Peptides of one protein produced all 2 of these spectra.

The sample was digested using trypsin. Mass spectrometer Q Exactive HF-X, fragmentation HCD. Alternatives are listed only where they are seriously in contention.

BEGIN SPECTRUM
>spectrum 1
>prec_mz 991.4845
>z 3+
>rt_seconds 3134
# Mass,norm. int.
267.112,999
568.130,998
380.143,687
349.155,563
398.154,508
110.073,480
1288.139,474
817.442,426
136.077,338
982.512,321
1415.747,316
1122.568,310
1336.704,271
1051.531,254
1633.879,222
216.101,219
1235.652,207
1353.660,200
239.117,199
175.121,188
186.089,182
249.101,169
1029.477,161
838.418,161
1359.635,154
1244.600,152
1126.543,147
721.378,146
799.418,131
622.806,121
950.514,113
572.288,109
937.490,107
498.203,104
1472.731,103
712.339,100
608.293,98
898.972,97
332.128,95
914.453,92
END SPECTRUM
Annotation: y(1) +R (175.121), y(4) +YAY (572.288), y(6) +QV (799.418), y(7) +D (914.453), y(8) +D (1029.477), y(10) +SK (1244.600), y(10)²⁺ (622.806), y(11) +D (1359.635), y(12) +L (1472.731), y(19)²⁺ (1126.543), y(22)²⁺ +PII (1288.139), y(23)²⁺ +M (1353.660), b(2) +HE (267.112), b(3) +M (398.154), b(5) +PI (608.293), b(6) +I (721.378), b(2)-H2O (249.101), b(3)-H2O (380.143), a(2) (239.117), imm(H) (110.073), imm(Y) (136.077)
Peptide call: HEMPIITTGDYELLDSKDDQVYAYR
Match confidence: firm

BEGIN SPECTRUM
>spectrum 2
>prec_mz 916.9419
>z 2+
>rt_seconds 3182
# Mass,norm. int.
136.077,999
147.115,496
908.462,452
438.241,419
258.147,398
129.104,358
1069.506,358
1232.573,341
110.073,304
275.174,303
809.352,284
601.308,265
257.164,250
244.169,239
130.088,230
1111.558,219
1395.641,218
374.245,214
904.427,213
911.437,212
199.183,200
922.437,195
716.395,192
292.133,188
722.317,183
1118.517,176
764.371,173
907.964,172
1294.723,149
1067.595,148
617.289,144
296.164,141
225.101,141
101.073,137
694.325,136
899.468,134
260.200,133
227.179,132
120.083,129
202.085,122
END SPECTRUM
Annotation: y(1) +K (147.115), y(2) +Q (275.174), y(3) +Y (438.241), y(4) +Y (601.308), y(5) +Y (764.371), y(6) +F (911.437), y(8) +SI (1111.558), b(3) +[Gln->pyro-Glu]-QAL (296.164), b(7) (722.317), b(8) +S (809.352), b(9) +I (922.437), b(10) +F (1069.506), b(11) +Y (1232.573), b(12) +Y (1395.641), y(1)-H2O (129.104), y(1)-NH3 (130.088), y(2)-H2O (257.164), y(2)-NH3 (258.147), b(9)-H2O (904.427), a(7) (694.325), int(SH) (225.101), int(YQ) (292.133), imm(Q) (101.073), imm(H) (110.073), imm(F) (120.083), imm(Y) (136.077)
Peptide call: [Gln->pyro-Glu]-QALSDSHSIFYYYQK
Match confidence: firm

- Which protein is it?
  Alpha-glucosidase (KII88_07555, A0AB35G0W7, Leuconostoc gelidum).

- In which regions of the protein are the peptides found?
  QALSDSHSIFYYYQK (460-474), HEMPIITTGDYELLDSKDDQVYAYR (480-504).

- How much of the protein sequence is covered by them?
  In residues: 40 of 558, or 7%.